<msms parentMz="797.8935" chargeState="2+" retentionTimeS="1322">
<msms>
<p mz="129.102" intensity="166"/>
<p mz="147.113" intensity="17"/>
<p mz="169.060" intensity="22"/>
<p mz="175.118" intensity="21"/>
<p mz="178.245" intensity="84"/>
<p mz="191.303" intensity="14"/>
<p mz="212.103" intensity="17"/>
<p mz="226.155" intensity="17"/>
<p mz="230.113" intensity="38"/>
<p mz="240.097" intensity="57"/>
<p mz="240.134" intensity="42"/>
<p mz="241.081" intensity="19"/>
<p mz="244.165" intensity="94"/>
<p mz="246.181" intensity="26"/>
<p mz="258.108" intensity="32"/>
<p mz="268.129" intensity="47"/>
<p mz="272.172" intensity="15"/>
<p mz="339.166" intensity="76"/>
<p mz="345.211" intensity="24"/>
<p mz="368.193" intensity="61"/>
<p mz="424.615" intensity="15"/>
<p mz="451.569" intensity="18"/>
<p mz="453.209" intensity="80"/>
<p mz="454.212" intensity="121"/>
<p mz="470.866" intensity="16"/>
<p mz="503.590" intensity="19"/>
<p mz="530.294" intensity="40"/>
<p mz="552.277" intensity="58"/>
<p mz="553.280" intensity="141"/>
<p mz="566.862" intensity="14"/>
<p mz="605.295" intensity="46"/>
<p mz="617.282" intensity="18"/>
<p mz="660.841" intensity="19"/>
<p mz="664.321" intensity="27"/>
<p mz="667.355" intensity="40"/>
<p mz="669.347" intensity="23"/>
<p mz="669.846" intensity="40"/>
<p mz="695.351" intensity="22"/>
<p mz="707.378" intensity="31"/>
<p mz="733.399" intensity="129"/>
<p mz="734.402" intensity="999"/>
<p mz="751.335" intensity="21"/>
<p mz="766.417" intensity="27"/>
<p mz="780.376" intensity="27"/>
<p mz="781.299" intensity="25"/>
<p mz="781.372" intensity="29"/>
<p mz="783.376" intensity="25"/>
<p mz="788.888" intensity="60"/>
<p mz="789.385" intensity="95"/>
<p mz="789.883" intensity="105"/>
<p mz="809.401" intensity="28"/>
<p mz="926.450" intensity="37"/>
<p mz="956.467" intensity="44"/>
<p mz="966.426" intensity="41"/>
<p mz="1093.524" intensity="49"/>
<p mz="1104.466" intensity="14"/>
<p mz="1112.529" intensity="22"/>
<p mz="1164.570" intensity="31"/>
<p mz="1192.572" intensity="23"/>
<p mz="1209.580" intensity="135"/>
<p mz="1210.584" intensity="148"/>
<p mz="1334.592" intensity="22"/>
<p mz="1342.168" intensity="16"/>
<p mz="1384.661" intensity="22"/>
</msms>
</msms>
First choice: QEKPWC(cam)VHANTPK
Probability: 99%
Molecular formula: C70H107N21O20S | Calculated mass: 1593.7722 Da | Bond coverage: 10 of 12 | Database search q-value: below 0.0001 | Measured neutral mass: 1593.772 Da | Order not shown by the fragments: Q1-E2, A9-N10
Assignments:
129.102 → y1-H2O
147.113 → y1
226.155 → y2-H2O
230.113 → a2
240.097 → b2-H2O
241.081 → b2-NH3
244.165 → y2
258.108 → b2
345.211 → y3
368.193 → b3-H2O
530.294 → y5
605.295 → y10^2
617.282 → b10-NH3^2
667.355 → y6
751.335 → internal PWC(cam)VHA
766.417 → y7
788.888 → parent-H2O^2
789.385 → parent-NH3^2
789.883 → parent-NH3^2 iso1
926.450 → y8
1112.529 → y9
1209.580 → y10
1210.584 → y10 iso1
1334.592 → b11-NH3

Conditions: Species sampled: Prevotella intermedia ATCC 25611 = DSM 20706. The protein sample was treated with trypsin for digestion. Acquisition was done on Orbitrap Fusion Lumos.